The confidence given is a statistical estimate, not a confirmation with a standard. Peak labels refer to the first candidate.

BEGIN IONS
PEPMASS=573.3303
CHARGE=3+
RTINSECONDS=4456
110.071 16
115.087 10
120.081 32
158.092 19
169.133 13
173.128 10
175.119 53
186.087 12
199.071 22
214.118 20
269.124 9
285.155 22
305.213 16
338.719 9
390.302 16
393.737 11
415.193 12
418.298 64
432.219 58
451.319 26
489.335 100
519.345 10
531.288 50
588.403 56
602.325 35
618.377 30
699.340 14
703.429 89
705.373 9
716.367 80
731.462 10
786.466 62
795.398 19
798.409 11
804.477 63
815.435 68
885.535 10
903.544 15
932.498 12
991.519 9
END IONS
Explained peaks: 175.119 is y(1) +R, 432.219 is y(4) +GAE, 531.288 is y(5) +V, 602.325 is y(6) +A, 716.367 is y(7) +N, 815.435 is y(8) +V, 418.298 is b(1) +[+304.2071]-I, 489.335 is b(2) +A, 588.403 is b(3) +V, 703.429 is b(4) +D, 804.477 is b(5) +T, 903.544 is b(6) +V, 158.092 is y(1)-NH3, 415.193 is y(4)-NH3, 699.340 is y(7)-NH3, 798.409 is y(8)-NH3, 786.466 is b(5)-H2O, 885.535 is b(6)-H2O, 390.302 is a(1), 186.087 is internal NA, 214.118 is internal VN, 285.155 is internal VNA, 305.213 is whole tag
Possible identities: {"[+304.2071]-IAVDTVVNAVGAER": 0.99}
PTMs: a TMTpro tag on the N-terminus; Theoretical neutral mass: 1716.9695 Da; Intensity explained: 79%; Bonds covered: 11 of 13; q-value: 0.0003; Observed mass: 1716.969 Da; Stretches of unproven order: G11-E13

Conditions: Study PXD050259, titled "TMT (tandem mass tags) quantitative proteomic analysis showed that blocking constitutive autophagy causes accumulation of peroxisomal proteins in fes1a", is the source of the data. Taxon: Arabidopsis thaliana. The sample: material: seedlings; medium: MS solid medium. Enzyme: trypsin. MS instrument: Q Exactive HF | fragmentation: HCD.